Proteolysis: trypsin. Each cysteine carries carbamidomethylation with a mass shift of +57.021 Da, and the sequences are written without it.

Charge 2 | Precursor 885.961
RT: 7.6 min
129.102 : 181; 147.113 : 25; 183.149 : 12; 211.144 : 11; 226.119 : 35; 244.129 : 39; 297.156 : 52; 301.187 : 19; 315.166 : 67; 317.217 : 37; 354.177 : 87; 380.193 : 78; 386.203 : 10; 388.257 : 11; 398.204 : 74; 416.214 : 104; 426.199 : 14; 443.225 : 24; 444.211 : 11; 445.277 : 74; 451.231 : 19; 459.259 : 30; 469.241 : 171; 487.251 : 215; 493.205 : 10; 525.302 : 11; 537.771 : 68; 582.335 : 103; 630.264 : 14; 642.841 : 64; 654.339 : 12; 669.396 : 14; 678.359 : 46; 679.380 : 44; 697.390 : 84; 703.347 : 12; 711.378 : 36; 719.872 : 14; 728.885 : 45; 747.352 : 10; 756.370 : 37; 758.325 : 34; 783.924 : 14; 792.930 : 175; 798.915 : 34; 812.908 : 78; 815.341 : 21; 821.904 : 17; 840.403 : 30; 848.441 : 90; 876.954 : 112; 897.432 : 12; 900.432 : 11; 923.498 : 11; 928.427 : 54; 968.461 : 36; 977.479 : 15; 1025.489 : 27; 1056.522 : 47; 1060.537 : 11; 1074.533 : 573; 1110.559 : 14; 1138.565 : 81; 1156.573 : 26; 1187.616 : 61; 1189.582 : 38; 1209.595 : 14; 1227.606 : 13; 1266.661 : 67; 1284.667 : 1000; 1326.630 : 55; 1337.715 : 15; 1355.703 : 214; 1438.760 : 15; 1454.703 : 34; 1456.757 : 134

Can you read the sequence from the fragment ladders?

A precursor at m/z 885.961 with charge 2+ means a neutral mass of 1769.907 Da.

The y ladder begins at 19.018 (water plus a proton) and is read from the C-terminus:
y1 147.113: +128.095 = K
y3 317.217: +170.104 = perhaps A + V, or G + L/I (order unknown)
y4 388.257: +71.040 = A
y5 445.277: +57.020 = G
y6 582.335: +137.058 = H
y7 711.378: +129.043 = E
y8 848.441: +137.063 = H
y9 977.479: +129.038 = E
y10 1074.533: +97.054 = P
y11 1187.616: +113.083 = L/I
y12 1284.667: +97.051 = P
y13 1355.703: +71.036 = A
y14 1456.757: +101.054 = T
Last y ion to whole peptide (MH+): 314.16 = perhaps K + W, or Q + W (order unknown)

The b-ion series, read from the N-terminus, with a start of 1.007 (one proton):
b ion 315.166: +314.159 = perhaps K + W (order unknown)
b ion 416.214: +101.048 = T
b ion 487.251: +71.037 = A
b ion 697.390: +210.139 = perhaps L/I + P (order unknown)
b ion 1060.537: +363.147 = a gap (residues unknown)
b ion 1189.582: +129.045 = E
b ion 1326.630: +137.048 = H
b ion 1454.703: +128.073 = perhaps Q, or A + G (order unknown)
Gap between the last b ion and the whole peptide (MH+, less water): 298.20 = a gap (residues unknown)

Reading, N- to C-terminus: <314.159>TAPLPEHEHGA<170.104>K (unresolved stretches are given as masses). Leu and Ile weigh the same, so both are written L.

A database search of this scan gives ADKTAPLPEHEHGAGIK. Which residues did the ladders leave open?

ADK accounts for the 314.159 gap (calc. 314.159).
GI accounts for the 170.104 gap (calc. 170.106).
The whole peptide comes to 1769.906 Da, against 1769.907 measured.

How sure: high, 99%
Marked peaks: y1-H2O at 129.10, y1 at 147.11, internal PL-CO at 183.15, internal PL at 211.14, internal DK at 244.13, b3-H2O at 297.16, internal KTA at 301.19, b3 at 315.17, y3 at 317.22, y4 at 388.26, b4-H2O at 398.20, b4 at 416.21, y5 at 445.28, a5 at 459.26, b5-H2O at 469.24, b5 at 487.25, internal PEHE at 493.21, y10²⁺ at 537.77, y6 at 582.34, internal PEHEH at 630.26, y12²⁺ at 642.84, a7 at 669.40, y13²⁺ at 678.36, b7-H2O at 679.38, b7 at 697.39, y7 at 711.38, y14-H2O²⁺ at 719.87, y14²⁺ at 728.89, b15-H2O²⁺ at 747.35, b15²⁺ at 756.37, y15-H2O²⁺ at 783.92, y15²⁺ at 792.93, b16²⁺ at 812.91, y8 at 848.44, p-H2O²⁺ at 876.95, y9 at 977.48, y10-H2O at 1056.52, b10 at 1060.54, y10 at 1074.53, y11 at 1187.62, b11 at 1189.58, y12-H2O at 1266.66, y12 at 1284.67, b12 at 1326.63, y13-H2O at 1337.72, y13 at 1355.70, y14-H2O at 1438.76, b14 at 1454.70, y14 at 1456.76